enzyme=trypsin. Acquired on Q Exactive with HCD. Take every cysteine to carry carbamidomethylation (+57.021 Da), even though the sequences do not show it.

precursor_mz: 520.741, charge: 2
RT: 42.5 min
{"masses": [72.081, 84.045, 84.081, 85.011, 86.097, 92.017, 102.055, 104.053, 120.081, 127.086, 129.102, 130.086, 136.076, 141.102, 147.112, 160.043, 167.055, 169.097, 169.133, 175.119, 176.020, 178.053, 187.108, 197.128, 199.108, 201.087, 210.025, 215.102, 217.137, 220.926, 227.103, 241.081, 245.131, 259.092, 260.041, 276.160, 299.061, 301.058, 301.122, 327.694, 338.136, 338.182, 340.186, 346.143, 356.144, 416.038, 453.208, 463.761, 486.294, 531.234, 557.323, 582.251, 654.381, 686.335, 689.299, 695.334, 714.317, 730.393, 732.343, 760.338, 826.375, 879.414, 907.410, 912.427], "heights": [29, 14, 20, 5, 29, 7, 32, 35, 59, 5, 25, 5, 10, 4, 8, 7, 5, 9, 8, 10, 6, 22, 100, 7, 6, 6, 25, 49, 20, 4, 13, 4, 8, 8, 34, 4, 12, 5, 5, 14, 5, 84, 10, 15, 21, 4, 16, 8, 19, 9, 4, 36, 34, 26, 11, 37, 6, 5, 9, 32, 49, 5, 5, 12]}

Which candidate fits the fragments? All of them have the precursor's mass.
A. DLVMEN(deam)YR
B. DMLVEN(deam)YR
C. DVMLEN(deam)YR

C. The b and y ions that match come to 4 for A, 4 for B and 8 for C.

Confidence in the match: 99%
Fragment annotation: y1 (175.119); y2 (338.182); y3 (453.208); y4 (582.251); y5 (695.334); y6 (826.375); b2 (215.102); b3 (346.143); a2 (187.108); internal ML-28 (217.137); internal ML (245.131); imm V (72.081); imm E-18 (84.045); imm L/I (86.097); imm E (102.055); imm M (104.053); imm Y (136.076)